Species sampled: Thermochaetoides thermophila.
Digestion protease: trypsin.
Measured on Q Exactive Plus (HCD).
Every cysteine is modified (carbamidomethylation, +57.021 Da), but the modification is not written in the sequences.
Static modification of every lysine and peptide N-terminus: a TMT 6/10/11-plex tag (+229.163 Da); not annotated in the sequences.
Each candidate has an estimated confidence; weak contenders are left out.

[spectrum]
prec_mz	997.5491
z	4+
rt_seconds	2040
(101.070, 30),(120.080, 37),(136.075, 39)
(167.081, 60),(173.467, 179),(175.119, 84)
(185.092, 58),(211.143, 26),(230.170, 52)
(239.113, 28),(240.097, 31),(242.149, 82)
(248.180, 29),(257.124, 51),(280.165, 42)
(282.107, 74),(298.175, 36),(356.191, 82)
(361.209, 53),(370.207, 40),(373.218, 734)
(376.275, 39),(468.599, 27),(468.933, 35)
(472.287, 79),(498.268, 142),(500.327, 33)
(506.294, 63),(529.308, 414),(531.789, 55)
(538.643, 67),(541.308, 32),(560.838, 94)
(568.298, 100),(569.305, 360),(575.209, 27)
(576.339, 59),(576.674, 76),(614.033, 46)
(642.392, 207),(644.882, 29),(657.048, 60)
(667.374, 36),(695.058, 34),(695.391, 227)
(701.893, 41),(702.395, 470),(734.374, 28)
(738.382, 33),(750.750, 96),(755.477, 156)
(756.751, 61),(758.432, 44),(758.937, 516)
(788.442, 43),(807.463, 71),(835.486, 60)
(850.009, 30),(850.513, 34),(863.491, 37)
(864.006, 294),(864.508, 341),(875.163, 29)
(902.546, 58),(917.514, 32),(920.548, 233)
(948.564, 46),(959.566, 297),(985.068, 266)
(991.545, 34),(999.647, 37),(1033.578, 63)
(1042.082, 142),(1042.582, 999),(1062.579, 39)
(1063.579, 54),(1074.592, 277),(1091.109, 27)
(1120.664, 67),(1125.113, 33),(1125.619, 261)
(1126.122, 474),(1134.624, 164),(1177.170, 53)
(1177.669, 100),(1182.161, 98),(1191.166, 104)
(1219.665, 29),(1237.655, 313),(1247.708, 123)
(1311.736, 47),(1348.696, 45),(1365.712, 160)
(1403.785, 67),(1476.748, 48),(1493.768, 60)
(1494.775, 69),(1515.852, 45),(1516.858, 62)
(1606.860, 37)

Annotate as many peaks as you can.
y1 175.12, y3 373.22, y4 472.29, y5 529.31, y6 642.39, y7 755.48, y8 902.55, y9 959.57, y10 1074.59, y11 1237.66, y12 1365.71, y13 1493.77, y14 1606.86, b1 361.21, b2 498.27, b3 569.31, b6 1120.66, b6^2 560.84, b8^2 644.88, b9 1403.79, b9^2 702.40, b9^3 468.60, b10 1516.86, b10^2 758.94, b10^3 506.29, b11^2 807.46, b11^3 538.64, b12^2 864.01, b12^3 576.34, b13^2 920.55, b13^3 614.03, b14^2 985.07, b14^3 657.05, b15^2 1042.58, b15^3 695.39, b16^2 1091.11, b17^2 1134.62, b17^3 756.75, b18^2 1191.17, b19^2 1247.71, b20^2 1311.74, b21^3 917.51, y3-17 356.19, y12-17 1348.70, y13-17 1476.75, y13-18^2 738.38, b15-18^2 1033.58, b17-18^2 1125.62, b18-18^2 1182.16, a3 541.31, internal PS-18 167.08, internal PS 185.09, internal IP 211.14, internal LQ 242.15, internal QQ 257.12, internal PSI-18 280.17, internal PSI 298.18, internal LQQ 370.21, internal PILED 568.30, internal PSILQQ 667.37, internal PPKPAD 835.49, immonium Q 101.07, immonium F 120.08, immonium Y 136.08, cleaved tag 230.17, b9^3 13C 468.93, b12^3 13C 576.67, b12^2 13C 864.51, b17-18^2 13C 1126.12, y13 13C 1494.78

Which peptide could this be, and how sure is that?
{"MHAPPKPADIPILEDPSILQQYDGFLLGVPTR": 0.99}

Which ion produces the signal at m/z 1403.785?
The peak at m/z 1403.785 is b9: the first 9 residues (MHAPPKPAD), charge 1+.

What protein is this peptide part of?
Putative cytoplasm protein (CTHT_0055190, G0SBY0, Chaetomium thermophilum), residues 51 to 82.